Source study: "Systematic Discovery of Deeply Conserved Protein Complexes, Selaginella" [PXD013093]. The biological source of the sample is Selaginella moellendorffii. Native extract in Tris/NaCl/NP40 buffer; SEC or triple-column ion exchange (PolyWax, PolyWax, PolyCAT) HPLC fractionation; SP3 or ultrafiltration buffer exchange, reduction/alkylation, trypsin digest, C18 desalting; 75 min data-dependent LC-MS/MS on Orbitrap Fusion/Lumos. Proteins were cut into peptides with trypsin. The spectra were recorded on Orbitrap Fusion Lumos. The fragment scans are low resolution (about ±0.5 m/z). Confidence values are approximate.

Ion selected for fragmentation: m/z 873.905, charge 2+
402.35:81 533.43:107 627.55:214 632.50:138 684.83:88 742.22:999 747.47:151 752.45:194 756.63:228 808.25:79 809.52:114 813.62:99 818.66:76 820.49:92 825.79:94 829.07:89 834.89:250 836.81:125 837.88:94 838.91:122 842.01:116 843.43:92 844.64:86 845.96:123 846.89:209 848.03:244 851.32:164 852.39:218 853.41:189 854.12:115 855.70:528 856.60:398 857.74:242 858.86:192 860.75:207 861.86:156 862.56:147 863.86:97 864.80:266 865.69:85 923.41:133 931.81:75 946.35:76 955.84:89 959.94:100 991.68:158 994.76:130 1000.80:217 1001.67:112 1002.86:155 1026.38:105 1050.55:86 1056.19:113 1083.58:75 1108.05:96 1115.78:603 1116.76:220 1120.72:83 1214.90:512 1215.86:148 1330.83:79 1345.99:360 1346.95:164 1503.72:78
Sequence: TYHMVDEDEPILER
Match confidence: very strong, 99%
Elemental formula: C75H115N19O27S
Backbone bonds with an ion: 8 of 13
Stretches of unproven order: T1-Y2, E7-D8, P10-I11, L12-R14
Assigned peaks: [(402.35, "b3"), (533.43, "b4"), (627.55, "y5"), (632.50, "b5"), (742.22, "y12++"), (747.47, "b6"), (756.63, "y6"), (991.68, "b8"), (1000.80, "y8"), (1001.67, "y8 M+1"), (1115.78, "y9"), (1116.76, "y9 M+1"), (1120.72, "b9"), (1214.90, "y10"), (1215.86, "y10 M+1"), (1330.83, "b11"), (1345.99, "y11"), (1346.95, "y11 M+1")]